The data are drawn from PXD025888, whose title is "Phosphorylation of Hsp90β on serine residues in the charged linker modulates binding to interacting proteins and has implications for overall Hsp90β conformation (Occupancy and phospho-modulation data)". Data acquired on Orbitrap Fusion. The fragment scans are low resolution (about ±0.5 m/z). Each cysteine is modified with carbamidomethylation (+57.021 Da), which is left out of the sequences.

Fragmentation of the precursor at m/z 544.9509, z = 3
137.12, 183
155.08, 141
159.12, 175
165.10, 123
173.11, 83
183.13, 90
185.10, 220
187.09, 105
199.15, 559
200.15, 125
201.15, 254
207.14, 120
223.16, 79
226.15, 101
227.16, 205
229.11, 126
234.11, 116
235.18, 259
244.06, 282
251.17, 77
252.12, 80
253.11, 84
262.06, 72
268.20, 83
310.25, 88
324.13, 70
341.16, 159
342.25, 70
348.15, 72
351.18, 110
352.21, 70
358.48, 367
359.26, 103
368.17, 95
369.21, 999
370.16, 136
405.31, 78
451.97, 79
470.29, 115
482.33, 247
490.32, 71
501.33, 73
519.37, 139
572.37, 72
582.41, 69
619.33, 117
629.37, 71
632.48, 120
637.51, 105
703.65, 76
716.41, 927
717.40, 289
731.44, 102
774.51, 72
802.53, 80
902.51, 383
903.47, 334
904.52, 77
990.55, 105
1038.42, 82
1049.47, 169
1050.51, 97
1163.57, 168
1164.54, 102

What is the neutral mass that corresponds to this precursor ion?
1631.831 Da, obtained as 3 × (m/z − 1.00728).

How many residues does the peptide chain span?
Residues: 14.

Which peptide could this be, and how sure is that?
ILDQNFGEPHIPSR(+10.01)
Match confidence: confident, 99%

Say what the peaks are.
185.10 y(1); 199.15 a(2); 227.16 b(2); 310.25 y(5) 2+; 324.13 b(3)-H2O; 351.18 y(3)-H2O; 369.21 y(3); 370.16 y(3) M+1; 451.97 y(8) 2+; 470.29 b(4); 482.33 y(4); 582.41 y(10) 2+; 619.33 y(5); 716.41 y(6); 717.40 y(6) M+1; 731.44 b(6); 902.51 y(8); 1049.47 y(9); 1050.51 y(9) M+1; 1163.57 y(10); 1164.54 y(10) M+1

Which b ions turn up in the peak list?
b2, b4 and b6.

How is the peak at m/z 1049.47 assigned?
The peak at m/z 1049.47 comes from y(9), that is, the last 9 residues (FGEPHIPSR), charge 1+.

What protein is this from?
Phosphatase and actin regulator 4 (PHACTR4, Q8IZ21), residues 398 to 411.